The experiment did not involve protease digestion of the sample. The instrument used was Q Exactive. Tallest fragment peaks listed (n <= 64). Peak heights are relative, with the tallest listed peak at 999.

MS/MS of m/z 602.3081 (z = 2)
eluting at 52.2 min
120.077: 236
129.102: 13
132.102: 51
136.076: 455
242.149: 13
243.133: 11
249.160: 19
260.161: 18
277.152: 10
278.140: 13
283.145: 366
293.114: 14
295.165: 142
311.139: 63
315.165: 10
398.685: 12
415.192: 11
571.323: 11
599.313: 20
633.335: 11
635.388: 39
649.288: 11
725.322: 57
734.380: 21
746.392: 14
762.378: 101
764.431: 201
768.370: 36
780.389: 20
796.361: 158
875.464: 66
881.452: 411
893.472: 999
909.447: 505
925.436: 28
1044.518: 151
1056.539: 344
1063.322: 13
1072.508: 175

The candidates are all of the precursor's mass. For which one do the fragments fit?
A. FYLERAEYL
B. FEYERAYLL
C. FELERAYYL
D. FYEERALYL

D fits best.

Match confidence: very high, 99%
Fragment matches:
y7	893.472
b7	909.447
imm Y	136.076
a7	881.452
a2	283.145
y8	1056.539
y6	764.431
b8	1072.508
b6	796.361
a8	1044.518
y2	295.165
y7-H2O	875.464
b2	311.139
b5	725.322
y1	132.102
y5	635.388
a6	768.370
internal YE	293.114
b6^2	398.685
internal EER	415.192
y2-H2O	277.152